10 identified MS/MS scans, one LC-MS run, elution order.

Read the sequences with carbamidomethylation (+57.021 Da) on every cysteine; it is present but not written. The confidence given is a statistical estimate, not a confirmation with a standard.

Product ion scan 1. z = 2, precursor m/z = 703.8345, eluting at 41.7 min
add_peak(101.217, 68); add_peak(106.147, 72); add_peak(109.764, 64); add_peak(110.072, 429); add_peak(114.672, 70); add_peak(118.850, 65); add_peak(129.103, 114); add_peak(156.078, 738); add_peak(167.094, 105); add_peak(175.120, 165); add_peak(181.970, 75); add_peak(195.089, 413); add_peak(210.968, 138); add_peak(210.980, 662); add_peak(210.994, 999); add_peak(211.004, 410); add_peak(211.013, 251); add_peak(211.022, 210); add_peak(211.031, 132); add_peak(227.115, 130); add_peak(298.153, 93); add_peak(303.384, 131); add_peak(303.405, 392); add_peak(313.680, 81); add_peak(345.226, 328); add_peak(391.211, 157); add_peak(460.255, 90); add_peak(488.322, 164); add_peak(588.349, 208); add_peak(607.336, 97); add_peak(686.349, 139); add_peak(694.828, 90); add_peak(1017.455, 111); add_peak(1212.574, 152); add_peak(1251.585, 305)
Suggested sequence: HGPVGSGMKEEAAH (0.90)
Monoisotopic mass: 1405.6408 Da | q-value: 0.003 | Protein: NADH dehydrogenase [ubiquinone] 1 beta subcomplex subunit 10 (ND-PDSW, Q9VQR2) | Location: 146-159 | Protein's organism: Drosophila melanogaster | Precursor neutral mass: 1405.654 Da
Peak assignments: immonium H at 110.072, y1+ at 156.078, a2+ at 167.094, b2+ at 195.089, y2+ at 227.115, y3+ at 298.153, b4+ at 391.211, prec-H2O++ at 694.828, y12+ at 1212.574, b13+ at 1251.585

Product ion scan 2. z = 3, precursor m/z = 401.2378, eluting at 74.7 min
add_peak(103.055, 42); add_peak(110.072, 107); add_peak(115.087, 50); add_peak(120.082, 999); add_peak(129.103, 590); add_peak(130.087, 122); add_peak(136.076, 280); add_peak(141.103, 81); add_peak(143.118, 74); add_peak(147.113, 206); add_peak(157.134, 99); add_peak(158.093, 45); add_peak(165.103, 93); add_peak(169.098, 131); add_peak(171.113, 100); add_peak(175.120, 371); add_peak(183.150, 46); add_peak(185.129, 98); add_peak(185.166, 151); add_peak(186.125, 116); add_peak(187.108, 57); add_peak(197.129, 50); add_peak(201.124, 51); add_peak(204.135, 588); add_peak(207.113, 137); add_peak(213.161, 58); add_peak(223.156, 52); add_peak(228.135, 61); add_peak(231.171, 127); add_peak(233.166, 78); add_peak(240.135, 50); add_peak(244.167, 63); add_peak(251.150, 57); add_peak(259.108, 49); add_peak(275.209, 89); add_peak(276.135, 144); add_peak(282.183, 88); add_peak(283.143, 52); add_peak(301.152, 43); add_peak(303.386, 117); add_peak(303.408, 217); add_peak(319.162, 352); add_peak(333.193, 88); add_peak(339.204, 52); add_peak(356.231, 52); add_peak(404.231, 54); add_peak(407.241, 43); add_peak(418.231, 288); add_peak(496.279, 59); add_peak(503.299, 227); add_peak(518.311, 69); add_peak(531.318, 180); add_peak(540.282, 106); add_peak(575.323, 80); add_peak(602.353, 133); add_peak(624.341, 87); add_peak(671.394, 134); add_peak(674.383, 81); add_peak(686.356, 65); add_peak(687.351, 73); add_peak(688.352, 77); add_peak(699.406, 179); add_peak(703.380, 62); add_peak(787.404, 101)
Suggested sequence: FQKVPAIVDGK (0.99)
Monoisotopic mass: 1200.6867 Da | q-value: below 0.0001 | Protein: Glutathione S transferase T1 (GstT1, Q7K0B6) | Location: 53-63 | Protein's organism: Drosophila melanogaster | Precursor neutral mass: 1200.692 Da
Peak assignments: immonium F at 120.082, y1-H2O+ at 129.103, y1-NH3+ at 130.087, internal PA-CO at 141.103, y1+ at 147.113, internal AI-CO at 157.134, internal PA at 169.098, internal AI at 185.129, internal IV-CO at 185.166, y2-H2O+ at 186.125, y2-NH3+ at 187.108, internal VP at 197.129, y2+ at 204.135, internal IV at 213.161, b2-NH3+ at 259.108, b2+ at 276.135, internal PAI at 282.183, y3-H2O+ at 301.152, y3+ at 319.162, internal QKV at 356.231, b3+ at 404.231, y4+ at 418.231, internal PAIVD at 496.279, b4+ at 503.299, y5+ at 531.318, y6+ at 602.353, b6+ at 671.394, y7+ at 699.406

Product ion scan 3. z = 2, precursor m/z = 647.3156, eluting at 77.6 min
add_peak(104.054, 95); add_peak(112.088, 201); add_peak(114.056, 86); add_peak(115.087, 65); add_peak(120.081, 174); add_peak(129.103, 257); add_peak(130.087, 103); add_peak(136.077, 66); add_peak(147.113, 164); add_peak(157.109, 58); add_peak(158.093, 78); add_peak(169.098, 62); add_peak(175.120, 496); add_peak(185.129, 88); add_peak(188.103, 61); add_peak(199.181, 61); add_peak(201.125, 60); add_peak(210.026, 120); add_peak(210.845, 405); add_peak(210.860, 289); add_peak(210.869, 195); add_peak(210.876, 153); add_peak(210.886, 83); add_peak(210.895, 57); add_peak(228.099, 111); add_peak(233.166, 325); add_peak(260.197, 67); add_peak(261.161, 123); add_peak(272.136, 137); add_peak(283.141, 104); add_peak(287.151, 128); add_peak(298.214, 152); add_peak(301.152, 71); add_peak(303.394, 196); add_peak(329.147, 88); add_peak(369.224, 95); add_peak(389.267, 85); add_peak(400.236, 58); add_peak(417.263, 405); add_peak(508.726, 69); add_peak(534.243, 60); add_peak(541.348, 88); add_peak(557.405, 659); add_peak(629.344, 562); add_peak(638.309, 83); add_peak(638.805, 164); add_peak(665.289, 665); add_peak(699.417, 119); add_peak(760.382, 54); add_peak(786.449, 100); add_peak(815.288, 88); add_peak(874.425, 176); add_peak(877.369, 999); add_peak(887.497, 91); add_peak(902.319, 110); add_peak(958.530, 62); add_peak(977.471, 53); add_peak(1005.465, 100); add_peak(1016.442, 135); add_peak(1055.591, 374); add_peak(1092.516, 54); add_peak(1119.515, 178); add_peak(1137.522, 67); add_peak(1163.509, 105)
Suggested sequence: IFRPDMNMNR (0.99)
Monoisotopic mass: 1292.6118 Da | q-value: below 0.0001 | Protein: Branched-chain-amino-acid aminotransferase (Bcat, Q9VYD5) | Location: 167-176 | Protein's organism: Drosophila melanogaster | Precursor neutral mass: 1292.617 Da
Peak assignments: immonium M at 104.054, immonium R-NH3 at 112.088, immonium F at 120.081, y1-H2O+ at 157.109, y1-NH3+ at 158.093, y1+ at 175.120, a2+ at 233.166, b2+ at 261.161, y2-NH3+ at 272.136, a3+ at 389.267, b3-NH3+ at 400.236, b3+ at 417.263, y8-NH3++ at 508.726, y4+ at 534.243, b5+ at 629.344, prec-H2O++ at 638.309, prec-NH3++ at 638.805, y5+ at 665.289, b6+ at 760.382, b7+ at 874.425, y7+ at 877.369, a8+ at 977.471, b8+ at 1005.465, y8-NH3+ at 1016.442, b9+ at 1119.515, y9-NH3+ at 1163.509

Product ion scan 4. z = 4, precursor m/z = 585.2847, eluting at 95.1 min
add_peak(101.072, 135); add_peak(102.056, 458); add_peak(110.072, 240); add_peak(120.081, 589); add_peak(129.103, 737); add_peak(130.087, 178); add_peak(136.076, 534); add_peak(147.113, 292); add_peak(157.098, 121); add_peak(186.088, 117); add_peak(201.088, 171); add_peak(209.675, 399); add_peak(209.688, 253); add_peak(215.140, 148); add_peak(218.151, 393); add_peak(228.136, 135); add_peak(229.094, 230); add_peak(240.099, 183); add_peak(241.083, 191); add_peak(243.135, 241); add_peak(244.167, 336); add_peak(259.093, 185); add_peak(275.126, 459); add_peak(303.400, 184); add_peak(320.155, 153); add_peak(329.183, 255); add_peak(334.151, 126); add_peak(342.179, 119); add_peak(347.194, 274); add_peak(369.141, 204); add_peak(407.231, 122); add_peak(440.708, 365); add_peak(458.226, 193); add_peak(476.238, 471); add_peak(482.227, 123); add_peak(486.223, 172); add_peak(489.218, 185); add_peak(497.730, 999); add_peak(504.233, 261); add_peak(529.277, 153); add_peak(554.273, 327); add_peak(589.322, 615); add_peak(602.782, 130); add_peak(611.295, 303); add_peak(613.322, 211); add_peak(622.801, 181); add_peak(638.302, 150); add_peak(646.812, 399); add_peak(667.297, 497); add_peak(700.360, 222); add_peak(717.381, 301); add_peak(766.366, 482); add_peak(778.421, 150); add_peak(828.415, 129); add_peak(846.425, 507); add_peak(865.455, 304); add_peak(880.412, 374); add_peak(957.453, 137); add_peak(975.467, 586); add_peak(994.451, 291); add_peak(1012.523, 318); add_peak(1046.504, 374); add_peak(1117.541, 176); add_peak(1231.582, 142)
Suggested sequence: HHQTYVNNLNAAEEQLEEAK (0.99)
Monoisotopic mass: 2337.0986 Da | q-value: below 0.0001 | Protein: Superoxide dismutase [Mn], mitochondrial (Sod2, Q00637) | Location: 47-66 | Protein's organism: Drosophila melanogaster | Precursor neutral mass: 2337.110 Da
Peak assignments: immonium Q at 101.072, immonium E at 102.056, immonium H at 110.072, y1-H2O+ at 129.103, y1-NH3+ at 130.087, immonium Y at 136.076, y1+ at 147.113, internal NA at 186.088, internal AE at 201.088, internal LE-CO at 215.140, y2+ at 218.151, internal NL at 228.136, internal NN at 229.094, internal EE-H2O at 241.083, internal LE at 243.135, internal EE at 259.093, b2+ at 275.126, y3-H2O+ at 329.183, b5++ at 334.151, internal NNL at 342.179, y3+ at 347.194, b7++ at 440.708, y4-H2O+ at 458.226, y4+ at 476.238, b4-H2O+ at 486.223, b8-NH3++ at 489.218, b8++ at 497.730, b4+ at 504.233, b9++ at 554.273, y5+ at 589.322, b10-NH3++ at 602.782, b10++ at 611.295, b11-NH3++ at 638.302, b11++ at 646.812, b5+ at 667.297, y6-NH3+ at 700.360, y6+ at 717.381, b6+ at 766.366, y7-H2O+ at 828.415, y7+ at 846.425, b7+ at 880.412, y8-H2O+ at 957.453, y8+ at 975.467, b8+ at 994.451, y9+ at 1046.504, y10+ at 1117.541, y11+ at 1231.582

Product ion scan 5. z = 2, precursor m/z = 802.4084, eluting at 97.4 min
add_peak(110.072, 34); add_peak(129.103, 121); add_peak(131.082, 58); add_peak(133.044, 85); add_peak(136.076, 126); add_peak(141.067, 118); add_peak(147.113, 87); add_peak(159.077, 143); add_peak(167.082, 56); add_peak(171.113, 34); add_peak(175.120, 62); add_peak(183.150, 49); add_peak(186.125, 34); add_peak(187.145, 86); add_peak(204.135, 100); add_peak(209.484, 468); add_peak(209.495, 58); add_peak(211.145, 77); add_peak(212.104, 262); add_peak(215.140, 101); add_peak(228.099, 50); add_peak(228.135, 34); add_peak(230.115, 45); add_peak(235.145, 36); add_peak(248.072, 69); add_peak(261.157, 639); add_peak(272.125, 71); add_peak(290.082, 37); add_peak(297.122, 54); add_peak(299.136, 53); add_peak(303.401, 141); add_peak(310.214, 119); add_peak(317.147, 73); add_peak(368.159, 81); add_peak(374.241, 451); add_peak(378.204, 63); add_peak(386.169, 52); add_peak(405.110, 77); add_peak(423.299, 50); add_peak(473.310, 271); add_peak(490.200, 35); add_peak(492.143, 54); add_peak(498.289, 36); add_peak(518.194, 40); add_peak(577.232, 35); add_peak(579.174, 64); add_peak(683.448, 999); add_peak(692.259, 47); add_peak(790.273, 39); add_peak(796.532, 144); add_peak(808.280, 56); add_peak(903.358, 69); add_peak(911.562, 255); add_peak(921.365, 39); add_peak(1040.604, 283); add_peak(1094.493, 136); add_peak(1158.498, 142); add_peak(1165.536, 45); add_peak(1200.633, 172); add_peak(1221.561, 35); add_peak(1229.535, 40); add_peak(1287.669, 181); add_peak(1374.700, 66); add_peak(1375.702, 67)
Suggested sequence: GTASSCEDIPIVIGGK (0.99)
Monoisotopic mass: 1602.7923 Da | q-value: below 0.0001 | Protein: Multifunctional fusion protein (P5CDh1, Q8T3P0) | Location: 65-80 | Protein's organism: Drosophila melanogaster | Precursor neutral mass: 1602.802 Da
Peak assignments: y1-H2O+ at 129.103, a2+ at 131.082, immonium C(cam) at 133.044, b2-H2O+ at 141.067, y1+ at 147.113, b2+ at 159.077, internal IG at 171.113, internal IP-CO at 183.150, y2-H2O+ at 186.125, y2+ at 204.135, internal IP at 211.145, b3-H2O+ at 212.104, internal IGG at 228.135, b3+ at 230.115, internal SC at 248.072, y3+ at 261.157, internal CE at 290.082, b4-H2O+ at 299.136, internal PIV at 310.214, b4+ at 317.147, y4+ at 374.241, b5-H2O+ at 386.169, internal CED at 405.110, internal IPIV at 423.299, y5+ at 473.310, internal SCED at 492.143, internal CEDI at 518.194, y7+ at 683.448, b8-H2O+ at 790.273, y8+ at 796.532, b8+ at 808.280, b9-H2O+ at 903.358, y9+ at 911.562, b9+ at 921.365, y10+ at 1040.604, y11+ at 1200.633, y12+ at 1287.669, y13+ at 1374.700, y13+ iso1 at 1375.702

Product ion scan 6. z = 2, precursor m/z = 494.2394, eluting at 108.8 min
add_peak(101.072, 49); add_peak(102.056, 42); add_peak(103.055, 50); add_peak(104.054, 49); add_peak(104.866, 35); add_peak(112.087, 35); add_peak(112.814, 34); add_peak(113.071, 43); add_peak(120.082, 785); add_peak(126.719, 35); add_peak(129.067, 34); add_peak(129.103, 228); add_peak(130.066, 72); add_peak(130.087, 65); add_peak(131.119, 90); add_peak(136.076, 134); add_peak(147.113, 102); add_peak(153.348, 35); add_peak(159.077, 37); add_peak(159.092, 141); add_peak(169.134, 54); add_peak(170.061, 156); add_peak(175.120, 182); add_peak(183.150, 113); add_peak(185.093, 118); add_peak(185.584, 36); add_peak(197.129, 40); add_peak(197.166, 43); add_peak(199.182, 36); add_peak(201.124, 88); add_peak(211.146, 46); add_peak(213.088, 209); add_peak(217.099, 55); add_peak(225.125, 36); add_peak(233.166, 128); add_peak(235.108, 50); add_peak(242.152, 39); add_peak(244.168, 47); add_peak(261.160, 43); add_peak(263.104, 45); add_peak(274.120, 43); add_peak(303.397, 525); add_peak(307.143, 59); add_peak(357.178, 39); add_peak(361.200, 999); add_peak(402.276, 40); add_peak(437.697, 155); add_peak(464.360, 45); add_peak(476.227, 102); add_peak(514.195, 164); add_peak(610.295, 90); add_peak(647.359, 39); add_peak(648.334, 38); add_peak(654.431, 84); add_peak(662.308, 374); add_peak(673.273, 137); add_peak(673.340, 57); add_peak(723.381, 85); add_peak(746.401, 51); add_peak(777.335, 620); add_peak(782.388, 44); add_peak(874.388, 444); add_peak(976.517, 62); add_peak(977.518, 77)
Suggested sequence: IPDWDWR (0.99)
Monoisotopic mass: 986.4610 Da | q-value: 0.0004 | Protein: GM01519p (Pld3, Q9VIF2) | Location: 274-280 | Protein's organism: Drosophila melanogaster | Precursor neutral mass: 986.464 Da
Peak assignments: immonium R-NH3 at 112.087, immonium W at 159.092, y1+ at 175.120, a2+ at 183.150, b2+ at 211.146, y2+ at 361.200, y6++ at 437.697, y3+ at 476.227, internal PDWD at 514.195, y4+ at 662.308, y5+ at 777.335, y6+ at 874.388

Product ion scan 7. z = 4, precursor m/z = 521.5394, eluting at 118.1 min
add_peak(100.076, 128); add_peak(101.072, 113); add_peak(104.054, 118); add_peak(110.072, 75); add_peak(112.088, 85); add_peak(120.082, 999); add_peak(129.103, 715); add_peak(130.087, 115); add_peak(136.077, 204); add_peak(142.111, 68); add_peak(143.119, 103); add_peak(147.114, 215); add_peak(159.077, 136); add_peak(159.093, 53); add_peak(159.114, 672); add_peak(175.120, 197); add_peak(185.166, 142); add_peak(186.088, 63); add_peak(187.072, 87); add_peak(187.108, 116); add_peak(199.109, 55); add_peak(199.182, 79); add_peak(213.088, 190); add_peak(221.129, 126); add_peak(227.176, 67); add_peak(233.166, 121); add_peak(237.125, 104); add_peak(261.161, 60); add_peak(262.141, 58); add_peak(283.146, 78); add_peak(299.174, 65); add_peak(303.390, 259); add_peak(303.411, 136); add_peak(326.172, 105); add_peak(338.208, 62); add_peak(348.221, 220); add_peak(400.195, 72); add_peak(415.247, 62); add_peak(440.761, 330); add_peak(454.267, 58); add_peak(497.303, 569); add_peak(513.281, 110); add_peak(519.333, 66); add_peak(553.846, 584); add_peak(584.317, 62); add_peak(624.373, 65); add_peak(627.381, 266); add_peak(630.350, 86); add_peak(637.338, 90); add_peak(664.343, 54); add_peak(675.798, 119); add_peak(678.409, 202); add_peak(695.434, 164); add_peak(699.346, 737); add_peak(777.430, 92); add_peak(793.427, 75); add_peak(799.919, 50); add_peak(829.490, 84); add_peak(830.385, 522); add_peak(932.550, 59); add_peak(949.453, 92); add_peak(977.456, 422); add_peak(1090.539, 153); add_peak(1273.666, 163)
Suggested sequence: DALRQDMFLLGQPGPLRR (0.99)
Monoisotopic mass: 2082.1157 Da | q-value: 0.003 | Protein: von Willebrand factor A domain-containing protein 8 (c12.2, M9PHH0) | Location: 107-124 | Protein's organism: Drosophila melanogaster | Precursor neutral mass: 2082.128 Da
Peak assignments: immonium Q at 101.072, immonium M at 104.054, immonium R-NH3 at 112.088, immonium F at 120.082, a2+ at 159.077, y1+ at 175.120, internal GQ at 186.088, b2+ at 187.072, internal LL-CO at 199.182, internal LL at 227.176, internal FL-CO at 233.166, internal FL at 261.161, internal LGQ at 299.174, y6++ at 348.221, internal RQD at 400.195, y8++ at 440.761, y9++ at 497.303, internal LRQD at 513.281, y10++ at 553.846, b5+ at 584.317, y11++ at 627.381, y6-NH3+ at 678.409, y6+ at 695.434, b6+ at 699.346, b7+ at 830.385, b8+ at 977.456, b9+ at 1090.539

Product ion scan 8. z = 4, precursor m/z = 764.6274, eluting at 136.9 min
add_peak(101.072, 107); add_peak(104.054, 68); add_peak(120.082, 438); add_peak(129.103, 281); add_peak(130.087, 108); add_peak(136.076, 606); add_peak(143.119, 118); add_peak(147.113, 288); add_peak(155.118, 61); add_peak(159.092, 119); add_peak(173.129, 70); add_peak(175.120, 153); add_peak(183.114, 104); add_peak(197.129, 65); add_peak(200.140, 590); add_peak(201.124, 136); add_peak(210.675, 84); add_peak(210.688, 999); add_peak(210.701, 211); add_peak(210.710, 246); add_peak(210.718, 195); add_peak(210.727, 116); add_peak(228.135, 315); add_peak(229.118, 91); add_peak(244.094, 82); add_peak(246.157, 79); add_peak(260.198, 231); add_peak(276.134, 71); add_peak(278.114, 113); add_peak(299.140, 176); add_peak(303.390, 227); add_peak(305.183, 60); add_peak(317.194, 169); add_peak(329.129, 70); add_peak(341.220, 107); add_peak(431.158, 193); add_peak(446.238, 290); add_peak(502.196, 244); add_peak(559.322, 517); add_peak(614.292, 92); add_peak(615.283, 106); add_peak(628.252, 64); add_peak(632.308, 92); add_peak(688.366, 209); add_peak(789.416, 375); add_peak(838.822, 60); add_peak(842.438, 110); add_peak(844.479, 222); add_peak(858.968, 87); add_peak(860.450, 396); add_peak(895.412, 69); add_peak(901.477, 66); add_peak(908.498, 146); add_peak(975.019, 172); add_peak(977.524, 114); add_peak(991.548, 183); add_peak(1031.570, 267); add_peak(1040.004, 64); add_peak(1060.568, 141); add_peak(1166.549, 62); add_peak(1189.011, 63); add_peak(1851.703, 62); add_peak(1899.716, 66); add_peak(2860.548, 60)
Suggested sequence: QFGDAIYNFQSM[+15.9949]QHQIATVATEIEAAR (0.90)
Monoisotopic mass: 3054.4505 Da | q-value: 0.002 | Precursor neutral mass: 3054.480 Da
Peak assignments: a1+ at 101.072, immonium M at 104.054, immonium F at 120.082, immonium Y at 136.076, y1+ at 175.120, internal GDA at 244.094, y2+ at 246.157, b2+ at 276.134, y3+ at 317.194, b4-NH3+ at 431.158, y4+ at 446.238, b5-NH3+ at 502.196, y5+ at 559.322, b6-H2O+ at 614.292, b6-NH3+ at 615.283, b6+ at 632.308, y6+ at 688.366, y7+ at 789.416, y8-H2O+ at 842.438, y8+ at 860.450, y10+ at 1060.568

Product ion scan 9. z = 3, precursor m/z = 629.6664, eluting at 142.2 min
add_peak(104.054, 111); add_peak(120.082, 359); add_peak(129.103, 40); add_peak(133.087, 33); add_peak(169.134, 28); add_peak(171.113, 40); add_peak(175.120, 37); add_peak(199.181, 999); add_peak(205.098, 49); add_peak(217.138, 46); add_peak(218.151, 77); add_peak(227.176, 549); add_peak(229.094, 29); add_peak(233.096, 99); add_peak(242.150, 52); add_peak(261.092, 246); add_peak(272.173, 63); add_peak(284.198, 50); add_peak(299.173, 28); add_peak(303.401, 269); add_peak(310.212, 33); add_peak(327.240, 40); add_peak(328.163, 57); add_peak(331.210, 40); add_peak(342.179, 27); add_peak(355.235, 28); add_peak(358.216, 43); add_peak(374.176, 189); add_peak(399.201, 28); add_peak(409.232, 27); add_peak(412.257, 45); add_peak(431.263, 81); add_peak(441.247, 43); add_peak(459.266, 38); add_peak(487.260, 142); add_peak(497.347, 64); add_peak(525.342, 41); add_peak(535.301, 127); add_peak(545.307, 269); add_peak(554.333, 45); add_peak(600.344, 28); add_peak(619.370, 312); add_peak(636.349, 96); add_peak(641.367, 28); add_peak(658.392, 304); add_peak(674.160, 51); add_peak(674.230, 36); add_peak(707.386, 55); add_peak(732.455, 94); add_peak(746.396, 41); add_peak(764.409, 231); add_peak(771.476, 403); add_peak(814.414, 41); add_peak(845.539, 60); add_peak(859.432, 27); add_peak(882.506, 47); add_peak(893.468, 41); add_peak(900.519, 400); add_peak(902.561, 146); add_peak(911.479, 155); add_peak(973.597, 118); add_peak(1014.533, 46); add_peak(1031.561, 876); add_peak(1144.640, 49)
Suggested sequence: SSFNGIVATVFGATGFVGR (0.90)
Monoisotopic mass: 1885.9686 Da | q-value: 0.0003 | Precursor neutral mass: 1885.977 Da
Peak assignments: immonium F at 120.082, y1+ at 175.120, y3+ at 331.210, y5+ at 535.301, y6+ at 636.349, y7+ at 707.386, y8-H2O+ at 746.396, y8+ at 764.409, b9-H2O+ at 859.432, y9-H2O+ at 893.468, y9+ at 911.479

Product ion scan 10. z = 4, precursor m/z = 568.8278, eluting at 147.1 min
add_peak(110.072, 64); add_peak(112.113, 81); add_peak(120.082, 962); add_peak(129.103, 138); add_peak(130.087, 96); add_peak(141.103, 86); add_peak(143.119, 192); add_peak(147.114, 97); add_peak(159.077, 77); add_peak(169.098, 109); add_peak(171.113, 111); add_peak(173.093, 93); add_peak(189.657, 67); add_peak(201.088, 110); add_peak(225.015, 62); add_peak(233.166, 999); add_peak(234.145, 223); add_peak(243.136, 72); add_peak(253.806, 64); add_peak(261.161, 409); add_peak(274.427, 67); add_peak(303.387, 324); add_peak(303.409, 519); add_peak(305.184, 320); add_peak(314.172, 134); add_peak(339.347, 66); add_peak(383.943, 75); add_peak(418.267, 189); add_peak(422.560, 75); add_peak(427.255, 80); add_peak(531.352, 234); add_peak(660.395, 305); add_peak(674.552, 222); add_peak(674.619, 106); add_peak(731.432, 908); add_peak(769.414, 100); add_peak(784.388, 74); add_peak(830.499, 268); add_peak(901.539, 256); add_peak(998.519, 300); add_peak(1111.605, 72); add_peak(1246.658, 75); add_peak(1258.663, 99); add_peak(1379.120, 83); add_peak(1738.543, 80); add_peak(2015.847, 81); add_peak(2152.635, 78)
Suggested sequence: LFPDKDSLLTGALAVAELIASK (0.99)
Monoisotopic mass: 2271.2726 Da | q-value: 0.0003 | Protein: Delta(3,5)-Delta(2,4)-dienoyl-CoA isomerase, mitochondrial (Dmel\CG9577, Q9W5W8) | Location: 232-253 | Protein's organism: Drosophila melanogaster | Precursor neutral mass: 2271.282 Da
Peak assignments: immonium F at 120.082, y1-H2O+ at 129.103, y1-NH3+ at 130.087, internal AV-CO at 143.119, y1+ at 147.114, internal TG at 159.077, internal AV at 171.113, internal AE-CO at 173.093, internal AE at 201.088, a2+ at 233.166, y2+ at 234.145, internal EL at 243.136, b2+ at 261.161, y3+ at 305.184, internal AEL at 314.172, y4+ at 418.267, internal AELI at 427.255, y5+ at 531.352, y6+ at 660.395, y7+ at 731.432, y8+ at 830.499, y9+ at 901.539, b12+ at 1258.663

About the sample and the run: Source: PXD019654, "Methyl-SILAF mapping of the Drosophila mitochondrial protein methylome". The analysed material came from Drosophila melanogaster. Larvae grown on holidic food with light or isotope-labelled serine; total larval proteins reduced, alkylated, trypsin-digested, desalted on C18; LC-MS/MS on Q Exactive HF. enzyme=trypsin. Fragmentation method: HCD.